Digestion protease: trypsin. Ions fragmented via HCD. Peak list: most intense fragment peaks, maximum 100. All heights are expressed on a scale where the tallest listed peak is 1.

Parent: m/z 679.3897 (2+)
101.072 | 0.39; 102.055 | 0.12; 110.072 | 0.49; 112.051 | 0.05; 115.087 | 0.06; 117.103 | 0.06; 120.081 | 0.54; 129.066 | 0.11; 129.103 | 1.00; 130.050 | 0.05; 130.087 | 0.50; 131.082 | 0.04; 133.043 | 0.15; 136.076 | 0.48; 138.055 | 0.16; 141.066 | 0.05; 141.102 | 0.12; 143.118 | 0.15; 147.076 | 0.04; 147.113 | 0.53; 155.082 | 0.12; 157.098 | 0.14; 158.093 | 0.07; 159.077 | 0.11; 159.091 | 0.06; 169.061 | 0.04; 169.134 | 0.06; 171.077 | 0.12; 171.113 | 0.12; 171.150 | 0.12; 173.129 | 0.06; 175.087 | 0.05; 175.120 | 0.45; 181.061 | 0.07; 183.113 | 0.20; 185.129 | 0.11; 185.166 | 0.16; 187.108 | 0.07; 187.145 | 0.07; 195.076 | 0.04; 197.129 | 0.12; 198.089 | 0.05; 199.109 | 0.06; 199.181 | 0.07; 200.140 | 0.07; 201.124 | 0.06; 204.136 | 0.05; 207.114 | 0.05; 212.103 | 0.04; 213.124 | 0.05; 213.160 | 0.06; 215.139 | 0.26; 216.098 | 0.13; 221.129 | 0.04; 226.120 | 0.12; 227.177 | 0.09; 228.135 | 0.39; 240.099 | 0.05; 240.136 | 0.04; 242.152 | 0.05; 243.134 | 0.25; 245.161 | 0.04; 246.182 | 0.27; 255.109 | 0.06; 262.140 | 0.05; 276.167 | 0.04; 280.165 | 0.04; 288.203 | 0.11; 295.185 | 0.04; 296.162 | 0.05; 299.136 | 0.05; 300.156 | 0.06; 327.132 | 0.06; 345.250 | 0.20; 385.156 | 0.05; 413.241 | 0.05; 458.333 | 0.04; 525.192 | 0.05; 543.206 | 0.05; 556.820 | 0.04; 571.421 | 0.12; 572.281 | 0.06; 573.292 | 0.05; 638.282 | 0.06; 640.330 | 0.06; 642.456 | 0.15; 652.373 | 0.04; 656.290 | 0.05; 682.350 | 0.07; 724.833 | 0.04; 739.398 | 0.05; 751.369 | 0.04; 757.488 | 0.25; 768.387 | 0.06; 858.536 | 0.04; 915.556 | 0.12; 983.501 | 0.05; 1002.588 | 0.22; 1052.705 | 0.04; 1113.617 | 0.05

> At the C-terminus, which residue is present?
Lysine (K)

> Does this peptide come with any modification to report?
Reportable modification: yes; deamidation on N8.

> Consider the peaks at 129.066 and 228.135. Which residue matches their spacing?
For a gap of 99.069, the match is valine (V), with residue mass 99.068.

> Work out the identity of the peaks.
147.113: y1 | 246.182: y2 | 345.250: y3 | 458.333: y4 | 571.421: y5 | 642.456: y6 | 757.488: y7 | 858.536: y8 | 915.556: y9 | 1002.588: y10 | 129.066: b2 | 228.135: b3 | 129.103: y1-H2O | 130.087: y1-NH3 | 1113.617: y11-NH3 | 556.820: y11-H2O^2 | 101.072: a2 | 200.140: a3 | 300.156: internal-N[Deamidated]AL | 413.241: internal-N[Deamidated]ALL

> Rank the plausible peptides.
AGVQSGTN[Deamidated]ALLVVK [99%]

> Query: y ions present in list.
y1, y2, y3, y4, y5, y6, y7, y8, y9 and y10.